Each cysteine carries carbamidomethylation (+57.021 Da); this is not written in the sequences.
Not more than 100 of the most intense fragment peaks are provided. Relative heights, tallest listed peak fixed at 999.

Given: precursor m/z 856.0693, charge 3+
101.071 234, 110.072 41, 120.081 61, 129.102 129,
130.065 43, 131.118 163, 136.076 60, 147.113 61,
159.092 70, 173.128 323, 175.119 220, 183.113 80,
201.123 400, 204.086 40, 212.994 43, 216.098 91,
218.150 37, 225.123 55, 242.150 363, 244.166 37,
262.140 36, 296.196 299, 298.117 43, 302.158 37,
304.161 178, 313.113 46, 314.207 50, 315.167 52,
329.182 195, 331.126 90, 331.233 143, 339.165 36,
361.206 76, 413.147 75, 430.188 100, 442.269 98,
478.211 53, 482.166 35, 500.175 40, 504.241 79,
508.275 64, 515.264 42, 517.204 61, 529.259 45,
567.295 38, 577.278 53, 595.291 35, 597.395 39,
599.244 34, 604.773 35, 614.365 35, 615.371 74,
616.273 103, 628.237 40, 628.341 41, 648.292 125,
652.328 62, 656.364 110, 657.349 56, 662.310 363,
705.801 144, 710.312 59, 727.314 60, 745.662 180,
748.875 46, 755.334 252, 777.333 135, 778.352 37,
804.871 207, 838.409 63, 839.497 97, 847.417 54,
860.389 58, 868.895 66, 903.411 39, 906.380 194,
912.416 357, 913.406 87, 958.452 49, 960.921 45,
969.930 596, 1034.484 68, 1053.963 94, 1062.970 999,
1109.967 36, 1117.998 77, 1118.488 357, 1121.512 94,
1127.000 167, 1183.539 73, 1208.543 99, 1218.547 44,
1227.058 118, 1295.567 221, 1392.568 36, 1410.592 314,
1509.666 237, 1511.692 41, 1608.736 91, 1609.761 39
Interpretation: ISLQWDSQVVDSSSKEDGTAEER - 0.99
Mods: none
Molecular formula: C106H168N30O44
Theoretical neutral mass: 2565.1831 Da
Mass error: +1.2 ppm
Explained intensity: 74%
Cleavages seen: 20 of 22
Source protein: GPI-anchor transamidase (Pigk, Q9CXY9)
Protein positions: 317-339
Organism: Mus musculus
Measured neutral mass: 2565.186 Da
Order taken from the database: G18-T19, A20-E21
Fragment assignments: immonium Q = 101.07; immonium W = 159.09; a2+ = 173.13; y1+ = 175.12; b2-H2O+ = 183.11; b2+ = 201.12; internal SQ = 216.10; internal LQ = 242.15; b3-H2O+ = 296.20; y2+ = 304.16; internal DSQ-H2O = 313.11; b3+ = 314.21; internal SQV = 315.17; internal SLQ = 329.18; internal DSQ = 331.13; b4+ = 442.27; y4+ = 504.24; internal SLQW = 515.26; internal QWDS = 517.20; y11++ = 604.77; b5+ = 628.34; y12++ = 648.29; y6+ = 662.31; y13++ = 705.80; y14++ = 755.33; y7+ = 777.33; y15++ = 804.87; y16-NH3++ = 860.39; y16++ = 868.90; y17-H2O++ = 903.41; y8+ = 906.38; y17++ = 912.42; y18-H2O++ = 960.92; y18++ = 969.93; y9+ = 1034.48; y19-H2O++ = 1053.96; y19++ = 1062.97; y20-H2O++ = 1118.00; y20-NH3++ = 1118.49; y10+ = 1121.51; y20++ = 1127.00; y21++ = 1183.54; y11+ = 1208.54; y22-NH3++ = 1218.55; y22++ = 1227.06; y12+ = 1295.57; y13+ = 1410.59; y14+ = 1509.67; y15+ = 1608.74

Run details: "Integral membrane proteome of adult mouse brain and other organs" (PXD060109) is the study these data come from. Source organism: Mus musculus. Experimental condition: genotype: wild type; material: intestine; extract: integral membrane fraction (carbonate-extracted); time: adult. The proteins underwent trypsin digestion.